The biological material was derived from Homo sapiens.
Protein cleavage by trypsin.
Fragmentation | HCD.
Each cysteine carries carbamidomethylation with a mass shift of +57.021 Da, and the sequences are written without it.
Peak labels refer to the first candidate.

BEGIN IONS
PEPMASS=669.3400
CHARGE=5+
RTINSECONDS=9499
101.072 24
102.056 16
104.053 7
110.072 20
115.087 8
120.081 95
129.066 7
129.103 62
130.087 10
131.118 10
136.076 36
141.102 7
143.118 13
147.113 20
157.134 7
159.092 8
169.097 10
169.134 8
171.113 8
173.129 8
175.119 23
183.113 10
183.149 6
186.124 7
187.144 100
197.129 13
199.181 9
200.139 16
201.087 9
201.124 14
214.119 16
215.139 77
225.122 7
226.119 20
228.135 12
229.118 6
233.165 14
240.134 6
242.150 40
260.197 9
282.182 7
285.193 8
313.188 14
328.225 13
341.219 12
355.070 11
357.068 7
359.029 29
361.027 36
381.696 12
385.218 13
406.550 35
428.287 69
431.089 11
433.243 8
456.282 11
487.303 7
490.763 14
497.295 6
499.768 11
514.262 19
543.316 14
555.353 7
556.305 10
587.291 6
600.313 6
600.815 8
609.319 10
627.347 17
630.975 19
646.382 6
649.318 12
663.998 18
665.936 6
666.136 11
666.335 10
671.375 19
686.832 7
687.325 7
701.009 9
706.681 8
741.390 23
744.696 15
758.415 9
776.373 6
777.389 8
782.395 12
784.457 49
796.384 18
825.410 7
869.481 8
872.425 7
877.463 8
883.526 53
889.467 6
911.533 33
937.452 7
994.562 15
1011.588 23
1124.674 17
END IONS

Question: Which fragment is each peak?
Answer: 406.550 is y10 3+ | 101.072 is Q immonium | 741.390 is b6 | 175.119 is y1 | 514.262 is b4 | 630.975 is y16 3+ | 663.998 is y17 3+ | 627.347 is b5 | 102.056 is E immonium | 744.696 is y19 3+ | 490.763 is b8-H2O 2+ | 385.218 is b3 | 381.696 is y6 2+ | 782.395 is y20 3+ | 499.768 is b8 2+ | 666.136 is precursor-NH3 5+ isotope | 666.335 is precursor-NH3 5+ 2nd isotope | 609.319 is y10 2+ | 556.305 is b9 2+ | 706.681 is y18 3+ | 600.815 is y10-NH3 2+ | 869.481 is b7 | 686.832 is y12-NH3 2+ | 104.053 is M immonium | 937.452 is y16-NH3 2+ | 825.410 is y21 3+ | 587.291 is y15 3+ | 665.936 is precursor-NH3 5+ | 600.313 is y10-H2O 2+

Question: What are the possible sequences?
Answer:
1) RIDEINKELNQVMEQLGDARIDRQESSR 99%

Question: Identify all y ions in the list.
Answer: y1, y6, y10, y15, y16, y17, y18, y19, y20 and y21.

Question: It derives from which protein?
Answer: Structural maintenance of chromosomes protein 1A (SMC1A, Q14683), residues 469 to 496.

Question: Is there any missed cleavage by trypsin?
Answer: 4, C-terminal to R1, K7, R20 and R23.

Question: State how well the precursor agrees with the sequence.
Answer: The theoretical value, m/z 669.3422, yields a relative error of -3.3 ppm.